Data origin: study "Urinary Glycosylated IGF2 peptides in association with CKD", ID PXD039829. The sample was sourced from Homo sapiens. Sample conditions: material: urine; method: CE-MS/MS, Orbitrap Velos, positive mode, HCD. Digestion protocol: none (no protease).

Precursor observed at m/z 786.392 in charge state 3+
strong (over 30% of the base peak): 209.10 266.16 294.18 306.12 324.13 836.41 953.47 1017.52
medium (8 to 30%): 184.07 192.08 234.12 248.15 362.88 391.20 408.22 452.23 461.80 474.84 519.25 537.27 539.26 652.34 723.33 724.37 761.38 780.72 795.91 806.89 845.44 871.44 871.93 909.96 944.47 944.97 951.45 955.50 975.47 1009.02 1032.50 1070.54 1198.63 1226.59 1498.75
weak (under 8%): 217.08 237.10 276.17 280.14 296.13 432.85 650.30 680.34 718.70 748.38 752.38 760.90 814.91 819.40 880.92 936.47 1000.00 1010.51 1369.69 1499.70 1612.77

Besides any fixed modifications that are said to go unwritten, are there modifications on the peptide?
Nope.

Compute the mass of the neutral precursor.
A neutral mass of 2356.154 Da follows from (m/z − 1.00728) × 3.

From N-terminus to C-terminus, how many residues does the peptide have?
The peptide has 20 residues.

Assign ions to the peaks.
- internal AH, 209.10
- internal SE, 217.08
- internal HK, 266.16
- y2-H2O, 276.17
- y2, 294.18
- a3, 296.13
- b3-H2O, 306.12
- b3, 324.13
- y3-NH3, 391.20
- y3, 408.22
- b4, 452.23
- y4-H2O, 519.25
- y4, 537.27
- b5, 539.26
- b6-H2O, 650.30
- y6, 723.33
- b13-H2O++, 752.38
- b13++, 761.38
- precursor-NH3+++, 780.72
- y13++, 795.91
- y7, 836.41
- y14++, 845.44
- y15++, 909.96
- y16-H2O++, 944.47
- y16-NH3++, 944.97
- y8, 951.45
- y16++, 953.47
- b9, 975.47
- y17-NH3++, 1009.02
- y17++, 1017.52
- b18++, 1032.50
- y10, 1226.59

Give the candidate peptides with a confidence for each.
DAHKSEVAHRFKDLGEENFK
Reliability: 99%